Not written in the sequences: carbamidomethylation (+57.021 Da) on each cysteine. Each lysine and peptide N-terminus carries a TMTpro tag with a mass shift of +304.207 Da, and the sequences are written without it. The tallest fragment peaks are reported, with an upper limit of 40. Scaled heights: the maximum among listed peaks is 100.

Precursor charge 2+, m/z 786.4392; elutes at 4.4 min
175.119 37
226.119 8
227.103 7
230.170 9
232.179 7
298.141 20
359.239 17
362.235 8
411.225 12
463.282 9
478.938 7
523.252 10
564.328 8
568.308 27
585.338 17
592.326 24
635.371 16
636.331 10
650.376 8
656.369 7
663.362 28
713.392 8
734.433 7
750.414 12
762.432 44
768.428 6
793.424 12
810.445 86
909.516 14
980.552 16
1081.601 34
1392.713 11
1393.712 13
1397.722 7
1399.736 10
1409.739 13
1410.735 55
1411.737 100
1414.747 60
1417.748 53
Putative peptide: GETAVPGAPEALR [99%]
PTMs: only the fixed ones; Error: -0.1 ppm; Explained intensity: 56%; Cleavages seen: 10 of 12; Protein match: Glycerol-3-phosphate phosphatase (PGP, A6NDG6); Neutral mass: 1570.864 Da
Matched peaks: 175.12 y1 | 359.24 y3 | 585.34 y5 | 656.37 y6 | 713.39 y7 | 810.45 y8 | 909.52 y9 | 980.55 y10 | 1081.60 y11 | 362.24 b1 | 592.33 b3 | 663.36 b4 | 762.43 b5 | 568.31 y5-17 | 793.42 y8-17 | 463.28 a2 | 564.33 a3 | 635.37 a4 | 734.43 a5 | 226.12 internal PGA | 227.10 internal PE | 298.14 internal APE | 411.23 internal PEAL | 523.25 internal PGAPEA

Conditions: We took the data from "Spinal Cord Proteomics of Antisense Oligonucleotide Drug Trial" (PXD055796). The sample comes from Homo sapiens. The sample: run type: fraction series; material: spinal cord tissue; extract: high-pH reversed-phase peptide fraction; fraction: 55. Proteins were subjected to digestion with trypsin. Acquisition: HCD on Orbitrap Astral.